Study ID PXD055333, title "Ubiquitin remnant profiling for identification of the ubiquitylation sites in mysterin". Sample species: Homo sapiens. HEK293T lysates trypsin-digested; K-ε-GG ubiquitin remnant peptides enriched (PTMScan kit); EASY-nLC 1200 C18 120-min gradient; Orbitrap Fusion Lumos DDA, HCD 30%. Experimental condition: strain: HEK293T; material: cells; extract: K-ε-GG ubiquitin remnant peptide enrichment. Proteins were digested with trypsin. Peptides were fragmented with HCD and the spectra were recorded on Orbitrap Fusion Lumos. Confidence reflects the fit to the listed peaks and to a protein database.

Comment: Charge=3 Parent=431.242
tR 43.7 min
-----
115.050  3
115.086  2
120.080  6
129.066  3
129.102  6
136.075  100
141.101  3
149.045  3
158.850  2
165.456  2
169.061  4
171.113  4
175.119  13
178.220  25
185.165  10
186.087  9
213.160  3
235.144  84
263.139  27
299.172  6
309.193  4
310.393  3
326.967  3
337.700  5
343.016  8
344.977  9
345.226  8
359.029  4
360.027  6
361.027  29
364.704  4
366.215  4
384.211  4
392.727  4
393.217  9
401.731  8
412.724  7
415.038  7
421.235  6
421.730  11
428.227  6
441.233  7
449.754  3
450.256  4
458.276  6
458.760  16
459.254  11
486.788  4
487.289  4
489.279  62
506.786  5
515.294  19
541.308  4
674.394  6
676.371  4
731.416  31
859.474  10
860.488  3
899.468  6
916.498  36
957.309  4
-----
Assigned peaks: [(175.119, "y1"), (345.226, "y3"), (489.279, "y5"), (731.416, "y6"), (366.215, "y6^2"), (859.474, "y7"), (916.498, "y8"), (515.294, "y9^2"), (263.139, "b2"), (421.235, "y7-H2O^2"), (899.468, "y8-NH3"), (506.786, "y9-NH3^2"), (393.217, "b6-H2O^2"), (421.730, "b7-H2O^2"), (235.144, "a2"), (171.113, "IG internal"), (185.165, "VI-CO internal"), (186.087, "GQ internal"), (213.160, "VI internal"), (299.172, "IGQ internal"), (428.227, "GQK(gg) internal"), (541.308, "IGQK(gg) internal"), (136.075, "immonium Y")]
Match: YVIGQK(gg)GSGIR
Conf.: 99%
Not ruled out: none close
Chemical formula: C56H94N18O17
Matched intensity: 67%
Bonds covered: 7 of 10
Protein match: Vigilin (HDLBP, Q00341)
Order not fixed by the main ion series: Y1-V2, G7-S8, G9-I10